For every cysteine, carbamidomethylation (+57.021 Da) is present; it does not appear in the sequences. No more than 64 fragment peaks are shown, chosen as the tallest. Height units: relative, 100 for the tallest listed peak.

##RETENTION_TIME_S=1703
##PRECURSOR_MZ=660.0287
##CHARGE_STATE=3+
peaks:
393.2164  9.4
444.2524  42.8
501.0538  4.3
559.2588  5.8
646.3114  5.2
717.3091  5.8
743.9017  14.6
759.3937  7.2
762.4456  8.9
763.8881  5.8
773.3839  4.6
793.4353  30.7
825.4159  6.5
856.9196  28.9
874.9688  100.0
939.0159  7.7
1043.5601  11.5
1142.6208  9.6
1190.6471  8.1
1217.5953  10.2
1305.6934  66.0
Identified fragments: {"874.9688": "y15++", "444.2524": "y4", "793.4353": "y14++", "743.9017": "y13++", "1217.5953": "y11", "393.2164": "b3", "939.0159": "y16++", "759.3937": "y7", "646.3114": "y6"}
Peptide call: TKYVIRPYTPISDPEAK
Confidence in the match: near certain, 99%
Modified residues: none
Molecular formula: C91H144N22O27
Calculated monoisotopic mass: 1977.0571 Da
Mass error: +3.6 ppm
Share of listed intensity explained: 58%
Bonds covered: 8 of 16
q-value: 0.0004
Species: Arabidopsis thaliana
Order taken from the database: I5-R6, P7-P10, S12-D13, P14-K17

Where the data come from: The sample was sourced from Arabidopsis thaliana. Conditions of this sample: strain: Col-0; time: 2.5 weeks growth; medium: soil, 16 hour photoperiod. The protease used was trypsin. Recorded on Q Exactive.